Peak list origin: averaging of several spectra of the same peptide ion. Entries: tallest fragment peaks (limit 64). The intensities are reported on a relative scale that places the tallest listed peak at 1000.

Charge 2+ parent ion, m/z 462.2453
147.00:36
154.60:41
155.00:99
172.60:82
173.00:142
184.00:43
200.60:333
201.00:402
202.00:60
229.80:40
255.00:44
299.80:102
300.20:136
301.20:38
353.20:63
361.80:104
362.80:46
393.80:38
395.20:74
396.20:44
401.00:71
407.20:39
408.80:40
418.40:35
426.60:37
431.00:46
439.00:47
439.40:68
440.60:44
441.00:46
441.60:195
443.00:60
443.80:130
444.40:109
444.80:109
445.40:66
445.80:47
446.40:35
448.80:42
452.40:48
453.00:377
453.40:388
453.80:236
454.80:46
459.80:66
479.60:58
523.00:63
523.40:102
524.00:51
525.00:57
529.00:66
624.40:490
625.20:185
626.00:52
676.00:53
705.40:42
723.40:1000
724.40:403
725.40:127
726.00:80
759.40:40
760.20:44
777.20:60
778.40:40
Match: AEVTQFTK
Estimated confidence: 99%
Modifications: none | Chemical formula: C41H66N10O14 | Calculated monoisotopic mass: 922.4760 Da | Explained intensity: 44% | Cleavages seen: 5 of 7
Labelled peaks: 147.00 y1, 173.00 a2, 201.00 b2, 300.20 b3, 395.20 y3, 453.40 parent-H2O²⁺, 523.40 y4, 624.40 y5, 705.40 y6-H2O, 723.40 y6, 724.40 y6 isotope, 759.40 b7-H2O

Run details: Derived from Danio rerio. Fragmentation used: CID. Fragment m/z values are accurate only to about 0.5.